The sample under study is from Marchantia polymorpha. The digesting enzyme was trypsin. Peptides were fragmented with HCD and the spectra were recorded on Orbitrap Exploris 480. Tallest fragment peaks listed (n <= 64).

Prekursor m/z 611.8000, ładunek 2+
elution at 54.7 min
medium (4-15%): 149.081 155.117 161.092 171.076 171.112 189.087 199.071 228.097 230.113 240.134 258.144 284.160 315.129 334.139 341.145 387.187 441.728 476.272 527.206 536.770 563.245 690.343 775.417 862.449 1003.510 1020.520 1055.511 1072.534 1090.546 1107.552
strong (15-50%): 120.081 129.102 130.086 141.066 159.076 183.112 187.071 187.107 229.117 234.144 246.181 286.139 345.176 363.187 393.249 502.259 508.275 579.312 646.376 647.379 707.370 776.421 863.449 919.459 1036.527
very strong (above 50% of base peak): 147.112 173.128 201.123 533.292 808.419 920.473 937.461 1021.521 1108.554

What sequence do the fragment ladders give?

Precursor record: m/z 611.8000 | charge 2+ | neutral mass 1221.585 Da.

We read the y series from the C-terminus, starting from water plus a proton (19.018):
y1 147.112: +128.094 = K
y2 246.181: +99.069 = V
y3 393.249: +147.068 = F
y4 508.275: +115.026 = D
y5 579.312: +71.037 = A
y6 707.370: +128.058 = Q
y7 808.419: +101.049 = T
y8 937.461: +129.042 = E
y9 1036.527: +99.066 = V
Gap between the last y ion and the whole peptide (MH+): 186.07 = tentatively W, or A + D, or E + G, order unknown

b series, read from the N-terminus, beginning at a proton (1.007):
b ion 187.071: +186.064 = tentatively W, or A + D, or E + G, order unknown
b ion 286.139: +99.068 = V

Putting the steps together: <186.064>VETQADFVK. This is not a full sequence.

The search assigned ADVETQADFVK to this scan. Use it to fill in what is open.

186.064 Da is AD, whose residues add up to 186.064.
The peptide's calculated mass is 1221.588 Da.

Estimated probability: 99%
Peaks accounted for:
| m/z | ion |
|---|---|
| 120.081 | immonium F |
| 129.102 | y1-H2O |
| 130.086 | y1-NH3 |
| 147.112 | y1 |
| 159.076 | a2 |
| 187.071 | b2 |
| 246.181 | y2 |
| 258.144 | a3 |
| 286.139 | b3 |
| 315.129 | int QAD |
| 334.139 | int ADF |
| 393.249 | y3 |
| 508.275 | y4 |
| 579.312 | y5 |
| 690.343 | y6-NH3 |
| 707.370 | y6 |
| 808.419 | y7 |
| 937.461 | y8 |
| 1036.527 | y9 |
Looks chimeric with: ISTGSELGLESK (2+, m/z 610.82): b2 201.123, y2 234.144, y3 363.187, y4 476.272, y5 533.292, y6 646.376, y7 775.417, y8 862.449, y10 1020.520, y11 1107.552